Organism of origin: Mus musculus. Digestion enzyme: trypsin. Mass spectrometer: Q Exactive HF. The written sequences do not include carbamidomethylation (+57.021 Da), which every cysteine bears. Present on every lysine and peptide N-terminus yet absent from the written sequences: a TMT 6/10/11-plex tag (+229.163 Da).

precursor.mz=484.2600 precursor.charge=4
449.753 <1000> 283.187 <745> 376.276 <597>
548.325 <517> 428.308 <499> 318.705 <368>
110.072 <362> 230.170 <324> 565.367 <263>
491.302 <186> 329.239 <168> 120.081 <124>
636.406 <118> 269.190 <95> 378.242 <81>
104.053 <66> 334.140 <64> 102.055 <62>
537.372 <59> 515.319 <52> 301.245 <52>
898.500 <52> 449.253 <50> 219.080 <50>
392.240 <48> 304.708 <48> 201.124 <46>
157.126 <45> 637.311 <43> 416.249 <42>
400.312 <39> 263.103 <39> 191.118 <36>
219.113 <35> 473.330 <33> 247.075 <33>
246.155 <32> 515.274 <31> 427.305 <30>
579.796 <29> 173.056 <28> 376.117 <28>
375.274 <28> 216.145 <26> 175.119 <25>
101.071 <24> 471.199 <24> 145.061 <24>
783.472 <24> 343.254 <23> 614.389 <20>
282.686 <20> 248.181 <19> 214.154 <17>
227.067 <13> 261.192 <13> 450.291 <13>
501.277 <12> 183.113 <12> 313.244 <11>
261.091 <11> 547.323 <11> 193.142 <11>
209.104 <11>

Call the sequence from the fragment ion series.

Precursor (4+) at m/z 484.2600: neutral mass 1933.011 Da.

y ladder, read from the C-terminal end, beginning with water plus a proton (19.018):
y1 376.276: +357.258 = K(+229.16)
y2 491.302: +115.026 = D
y3 548.325: +57.023 = G
From: last y ion; to: whole peptide (MH+); difference: 1385.69 = residues not identified by this step

The b series goes from the N-terminus, and its starting value is a proton (1.007):
b1 329.239: +328.232 = V with the terminal +229.16
b2 428.308: +99.069 = V
b3 565.367: +137.059 = H
b4 636.406: +71.039 = A
b5 783.472: +147.066 = F
b6 898.500: +115.028 = D

Between the cleavages of b 898.500 and y 548.325, by the precursor mass: 488.20 = residues not identified by this step

Putting the steps together: VVHAFD<gap 488.20>GDK. This is not a full sequence.

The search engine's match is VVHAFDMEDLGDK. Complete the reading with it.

MEDL weighs 488.194, for the gap of 488.20.
Calculated mass 1933.002 Da; observed 1933.011 Da.

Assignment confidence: secure, 99%
Peak annotations: immonium E (102.06) | immonium M (104.05) | immonium H (110.07) | immonium F (120.08) | internal-GD-28 (145.06) | internal-GD (173.06) | internal-AF-28 (191.12) | internal-HA (209.10) | internal-DM-28 (219.08) | internal-AF (219.11) | intact tag (230.17) | y2^2 (246.16) | internal-DM (247.08) | internal-ME (261.09) | internal-FD (263.10) | b3^2 (283.19) | a1 (301.25) | b4^2 (318.71) | b1 (329.24) | internal-AFD (334.14) | internal-DME (376.12) | y1 (376.28) | b5^2 (392.24) | a2 (400.31) | b2 (428.31) | b6^2 (449.75) | internal-HAFD (471.20) | y2 (491.30) | b7^2 (515.27) | a3 (537.37) | y3 (548.33) | b3 (565.37) | b8^2 (579.80) | b4 (636.41) | b9^2 (637.31) | b5 (783.47) | b6 (898.50)